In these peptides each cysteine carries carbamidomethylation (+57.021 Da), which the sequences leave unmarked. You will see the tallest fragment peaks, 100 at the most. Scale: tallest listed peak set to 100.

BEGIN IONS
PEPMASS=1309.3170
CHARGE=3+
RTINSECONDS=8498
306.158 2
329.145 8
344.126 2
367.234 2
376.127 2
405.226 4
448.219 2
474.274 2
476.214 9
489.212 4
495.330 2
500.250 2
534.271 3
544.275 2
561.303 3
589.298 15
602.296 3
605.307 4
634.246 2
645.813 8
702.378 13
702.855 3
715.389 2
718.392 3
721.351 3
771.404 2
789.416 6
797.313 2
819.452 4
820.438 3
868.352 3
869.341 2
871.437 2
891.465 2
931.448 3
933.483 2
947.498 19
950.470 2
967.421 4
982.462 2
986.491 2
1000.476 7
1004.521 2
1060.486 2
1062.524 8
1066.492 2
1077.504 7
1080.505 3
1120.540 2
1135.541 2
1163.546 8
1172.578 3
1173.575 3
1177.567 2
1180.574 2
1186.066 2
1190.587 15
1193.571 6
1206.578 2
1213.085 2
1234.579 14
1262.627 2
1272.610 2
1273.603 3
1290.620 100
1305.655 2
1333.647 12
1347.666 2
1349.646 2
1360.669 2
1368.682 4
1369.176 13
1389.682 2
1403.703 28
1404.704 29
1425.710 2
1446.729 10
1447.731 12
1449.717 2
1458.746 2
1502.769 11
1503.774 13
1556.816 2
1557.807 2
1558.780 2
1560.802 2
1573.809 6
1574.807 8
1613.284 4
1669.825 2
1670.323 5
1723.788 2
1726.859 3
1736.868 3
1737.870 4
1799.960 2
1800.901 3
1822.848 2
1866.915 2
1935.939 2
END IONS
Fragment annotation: 306.158: y2+ | 329.145: b4+ | 344.126: internal PMD | 367.234: internal PGLV | 376.127: internal SCQ | 405.226: y3+ | 448.219: a5+ | 476.214: b5+ | 489.212: internal LSCQ | 495.330: internal PGLVK | 534.271: y4+ | 561.303: a6+ | 589.298: b6+ | 605.307: y5+ | 645.813: y12++ | 702.378: b7+ | 718.392: y6+ | 771.404: b8-H2O+ | 789.416: b8+ | 891.465: b17-H2O++ | 947.498: y9+ | 1060.486: b10-NH3+ | 1062.524: y10+ | 1077.504: b10+ | 1172.578: b11-H2O+ | 1173.575: b11-H2O+ iso1 | 1190.587: b11+ | 1193.571: y11+ | 1272.610: y12-H2O+ | 1273.603: y12-NH3+ | 1290.620: y12+ | 1368.682: y25++ | 1403.703: y13+ | 1404.704: y13+ iso1 | 1502.769: y14+ | 1503.774: y14+ iso1 | 1556.816: b15+ | 1557.807: b15+ iso1 | 1573.809: y15+ | 1574.807: y15+ iso1 | 1736.868: y16+ | 1737.870: y16+ iso1
Proposed sequence: DAAAFLLSCQIPGLVKDCTEYAVLPMDGATLAEVMR 99%
Elemental formula: C171H277N43O54S4; Theoretical neutral mass: 3924.9134 Da; Precursor error: +4.0 ppm; Explained intensity: 66%; Bonds covered: 21 of 35; Organism: Mus musculus; Observed mass: 3924.929 Da

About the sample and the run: The study covers Homo sapiens and Mus musculus. Digested with trypsin. MS instrument: Q Exactive.